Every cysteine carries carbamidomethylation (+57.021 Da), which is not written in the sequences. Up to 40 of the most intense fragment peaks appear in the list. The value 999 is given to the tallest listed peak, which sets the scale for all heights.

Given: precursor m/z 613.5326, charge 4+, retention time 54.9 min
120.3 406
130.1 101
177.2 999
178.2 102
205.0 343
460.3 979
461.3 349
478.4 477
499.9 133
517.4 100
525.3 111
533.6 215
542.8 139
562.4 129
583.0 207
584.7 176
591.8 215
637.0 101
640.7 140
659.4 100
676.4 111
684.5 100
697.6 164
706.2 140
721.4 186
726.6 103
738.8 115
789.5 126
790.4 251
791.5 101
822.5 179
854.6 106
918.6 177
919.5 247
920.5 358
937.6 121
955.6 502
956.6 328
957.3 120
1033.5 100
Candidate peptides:
  GFMTTIHSYTNDQPSLDQMHK [0.90]
Modifications: none
Elemental formula: C105H159N29O35S2
Mass error: +0.7 ppm
Share of listed intensity explained: 39%
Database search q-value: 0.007
Observed mass: 2450.101 Da
Matched peaks: 120.3 (immonium F), 130.1 (y_1-NH3), 177.2 (a_2), 205.0 (b_2), 478.4 (y_8++), 525.3 (y_4-H2O), 706.2 (y_18+++), 955.6 (y_8), 956.6 (y_8 isotope), 957.3 (y_16++)

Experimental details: The sample analysed here came from Methylorubrum extorquens PA1. Proteins were proteolysed with trypsin. Setup: Orbitrap Fusion, HCD. Low-resolution MS/MS; allow 0.5 m/z on fragment masses.